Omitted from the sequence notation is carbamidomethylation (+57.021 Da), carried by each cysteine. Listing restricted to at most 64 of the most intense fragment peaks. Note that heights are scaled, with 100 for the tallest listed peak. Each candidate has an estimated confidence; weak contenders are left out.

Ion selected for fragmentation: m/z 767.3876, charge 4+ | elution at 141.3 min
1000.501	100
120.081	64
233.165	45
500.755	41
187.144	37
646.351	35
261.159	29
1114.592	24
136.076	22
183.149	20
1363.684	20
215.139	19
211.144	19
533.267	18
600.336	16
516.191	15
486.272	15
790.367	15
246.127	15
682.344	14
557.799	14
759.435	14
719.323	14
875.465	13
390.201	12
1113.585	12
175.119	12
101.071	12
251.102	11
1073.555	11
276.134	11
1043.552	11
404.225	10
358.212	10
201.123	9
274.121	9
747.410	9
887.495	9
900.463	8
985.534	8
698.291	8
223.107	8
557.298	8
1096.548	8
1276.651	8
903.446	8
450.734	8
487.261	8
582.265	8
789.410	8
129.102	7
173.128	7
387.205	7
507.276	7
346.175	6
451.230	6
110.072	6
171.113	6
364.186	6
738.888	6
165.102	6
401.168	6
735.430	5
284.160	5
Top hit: FLEPIFQPTSDDVTISYLPLAHMFER - confident
Mods: none
Chemical formula: C143H212N32O41S
Monoisotopic mass: 3065.5208 Da
Error: +0.1 ppm
Share of listed intensity explained: 76%
Bond coverage: 19 of 25
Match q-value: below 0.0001
From protein: Long-chain-fatty-acid--CoA ligase 5 (Acsl5, Q8JZR0)
Protein positions: 288-313
Protein's organism: Mus musculus
Precursor neutral mass: 3065.521 Da
Order not shown by the fragments: F1-L2, P8-T9, S10-V13, F24-E25
Marked peaks: {"175.119": "y1", "451.230": "y3", "582.265": "y4", "719.323": "y5", "790.367": "y6", "903.446": "y7", "1000.501": "y8", "500.755": "y8^2", "1113.585": "y9", "557.298": "y9^2", "1276.651": "y10", "1363.684": "y11", "682.344": "y11^2", "738.888": "y12^2", "789.410": "y13^2", "1096.548": "y19^2", "261.159": "b2", "390.201": "b3", "487.261": "b4", "600.336": "b5", "747.410": "b6", "875.465": "b7", "1073.555": "b9", "233.165": "a2", "173.128": "int(VT-28)", "183.149": "int(PI-28)", "187.144": "int(TI-28)", "201.123": "int(VT)", "211.144": "int(PI)", "215.139": "int(TI)", "223.107": "int(SY-28)", "251.102": "int(SY)", "276.134": "int(FQ)", "346.175": "int(ISY-18)", "358.212": "int(PIF)", "364.186": "int(ISY)", "401.168": "int(PTSD)", "486.272": "int(PIFQ)", "516.191": "int(PTSDD)", "101.071": "imm Q", "110.072": "imm H", "120.081": "imm F", "136.076": "imm Y"}

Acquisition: The biological material was derived from Mus musculus. The sample: genotype: wild type; material: lung; extract: integral membrane fraction (carbonate-extracted); time: adult. Enzyme used for proteolysis: trypsin.